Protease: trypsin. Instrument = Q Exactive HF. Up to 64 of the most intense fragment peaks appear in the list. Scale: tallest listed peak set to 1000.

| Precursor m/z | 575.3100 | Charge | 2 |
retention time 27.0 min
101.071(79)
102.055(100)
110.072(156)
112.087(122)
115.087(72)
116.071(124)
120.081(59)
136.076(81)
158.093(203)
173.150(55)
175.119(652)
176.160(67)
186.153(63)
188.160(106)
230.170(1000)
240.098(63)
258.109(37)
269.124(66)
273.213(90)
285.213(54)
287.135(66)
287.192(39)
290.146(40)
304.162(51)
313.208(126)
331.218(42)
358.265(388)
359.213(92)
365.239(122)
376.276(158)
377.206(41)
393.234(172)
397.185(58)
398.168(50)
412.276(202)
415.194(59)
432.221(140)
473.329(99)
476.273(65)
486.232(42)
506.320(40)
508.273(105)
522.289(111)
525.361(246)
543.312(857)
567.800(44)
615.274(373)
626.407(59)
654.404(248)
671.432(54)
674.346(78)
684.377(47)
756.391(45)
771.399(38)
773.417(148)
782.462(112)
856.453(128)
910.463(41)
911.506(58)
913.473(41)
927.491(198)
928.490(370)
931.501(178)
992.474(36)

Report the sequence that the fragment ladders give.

Precursor (2+) at m/z 575.3100: neutral mass 1148.605 Da.

y ladder (C-terminus first), start = water + proton (19.018):
y1 175.119: +156.101 = R
y2 304.162: +129.043 = E
y3 432.221: +128.059 = Q
y5 674.346: +242.125 = tentatively E + L/I, order unknown
y6 773.417: +99.071 = V
Last y ion to MH+: 376.20 = M(+15.99) with the terminal +229.16

b ions: N-terminus first, starting mass one proton (1.007):
b1 377.206: +376.199 = M(+15.99) with the terminal +229.16
b2 476.273: +99.067 = V

Sequence with mass gaps: [TMT6plex]-M[Oxidation]V<242.125>QER.

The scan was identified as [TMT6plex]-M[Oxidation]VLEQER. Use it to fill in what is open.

242.125 Da is LE, whose residues add up to 242.127.
Total: 1148.606 Da calculated, 1148.605 Da from the precursor.

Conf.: 0.99
Identified fragments:
- 175.119: y1
- 304.162: y2
- 432.221: y3
- 674.346: y5
- 773.417: y6
- 377.206: b1
- 476.273: b2
- 158.093: y1-NH3
- 287.135: y2-NH3
- 415.194: y3-NH3
- 756.391: y6-NH3
- 412.276: b2-CH4SO
- 525.361: b3-CH4SO
- 654.404: b4-CH4SO
- 782.462: b5-CH4SO
- 911.506: b6-CH4SO
- 543.312: precursor-CH4SO++
- 101.071: imm Q
- 102.055: imm E
- 112.087: imm R-NH3
- 230.170: intact tag